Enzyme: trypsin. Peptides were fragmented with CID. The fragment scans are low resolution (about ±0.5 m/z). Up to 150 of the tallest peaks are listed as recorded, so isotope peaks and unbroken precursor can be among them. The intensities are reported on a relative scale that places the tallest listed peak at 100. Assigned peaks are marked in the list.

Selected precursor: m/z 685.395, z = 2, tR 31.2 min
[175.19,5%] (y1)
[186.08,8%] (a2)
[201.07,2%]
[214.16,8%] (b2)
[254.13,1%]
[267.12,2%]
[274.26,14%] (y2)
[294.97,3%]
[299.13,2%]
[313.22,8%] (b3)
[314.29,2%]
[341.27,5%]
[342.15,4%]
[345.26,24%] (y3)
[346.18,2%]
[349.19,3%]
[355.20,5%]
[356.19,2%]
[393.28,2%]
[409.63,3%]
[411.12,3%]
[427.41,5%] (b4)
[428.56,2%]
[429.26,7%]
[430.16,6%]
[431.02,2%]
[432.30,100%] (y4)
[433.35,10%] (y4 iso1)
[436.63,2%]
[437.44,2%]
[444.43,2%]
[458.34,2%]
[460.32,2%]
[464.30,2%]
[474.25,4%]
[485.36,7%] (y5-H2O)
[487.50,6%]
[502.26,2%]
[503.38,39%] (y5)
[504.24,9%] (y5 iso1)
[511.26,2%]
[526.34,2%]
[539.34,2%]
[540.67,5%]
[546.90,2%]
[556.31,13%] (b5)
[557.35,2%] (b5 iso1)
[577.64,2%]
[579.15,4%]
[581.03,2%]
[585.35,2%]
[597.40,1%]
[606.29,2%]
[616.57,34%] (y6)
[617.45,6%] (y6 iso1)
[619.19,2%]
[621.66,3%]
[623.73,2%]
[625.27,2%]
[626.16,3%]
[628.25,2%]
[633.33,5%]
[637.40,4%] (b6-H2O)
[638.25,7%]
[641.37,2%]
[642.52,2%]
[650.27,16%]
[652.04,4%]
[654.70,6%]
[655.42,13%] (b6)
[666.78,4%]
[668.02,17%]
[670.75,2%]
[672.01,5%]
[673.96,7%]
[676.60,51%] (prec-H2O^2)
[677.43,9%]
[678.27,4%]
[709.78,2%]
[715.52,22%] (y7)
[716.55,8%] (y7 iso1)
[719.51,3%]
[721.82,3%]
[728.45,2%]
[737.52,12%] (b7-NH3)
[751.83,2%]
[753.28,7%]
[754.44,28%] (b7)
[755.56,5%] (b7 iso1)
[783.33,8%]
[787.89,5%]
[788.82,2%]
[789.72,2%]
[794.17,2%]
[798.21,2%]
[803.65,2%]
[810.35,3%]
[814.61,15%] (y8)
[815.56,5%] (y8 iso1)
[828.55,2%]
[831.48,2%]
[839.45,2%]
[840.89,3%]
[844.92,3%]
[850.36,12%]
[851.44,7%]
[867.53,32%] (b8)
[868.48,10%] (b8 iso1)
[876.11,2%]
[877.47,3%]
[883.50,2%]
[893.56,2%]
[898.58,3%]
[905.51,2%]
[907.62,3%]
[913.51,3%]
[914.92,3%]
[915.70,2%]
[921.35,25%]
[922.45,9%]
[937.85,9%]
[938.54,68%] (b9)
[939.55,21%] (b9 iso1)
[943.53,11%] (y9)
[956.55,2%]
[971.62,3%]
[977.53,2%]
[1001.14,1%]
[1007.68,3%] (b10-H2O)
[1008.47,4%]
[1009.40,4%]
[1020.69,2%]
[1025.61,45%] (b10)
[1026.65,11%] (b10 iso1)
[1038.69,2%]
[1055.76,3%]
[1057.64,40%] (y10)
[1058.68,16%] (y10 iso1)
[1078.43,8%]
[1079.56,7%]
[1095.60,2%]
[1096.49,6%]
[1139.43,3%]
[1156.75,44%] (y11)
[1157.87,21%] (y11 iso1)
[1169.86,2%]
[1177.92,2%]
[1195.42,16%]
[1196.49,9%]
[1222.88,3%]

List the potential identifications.
1. NVVNEVVIASAVR, probability 0.99

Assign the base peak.
The peak at m/z 432.30 is the ion y4, which here means the last 4 residues (SAVR), charge 1+.

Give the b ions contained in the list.
b2, b3, b4, b5, b6, b7, b8, b9 and b10.

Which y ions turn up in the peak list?
y1, y2, y3, y4, y5, y6, y7, y8, y9, y10 and y11.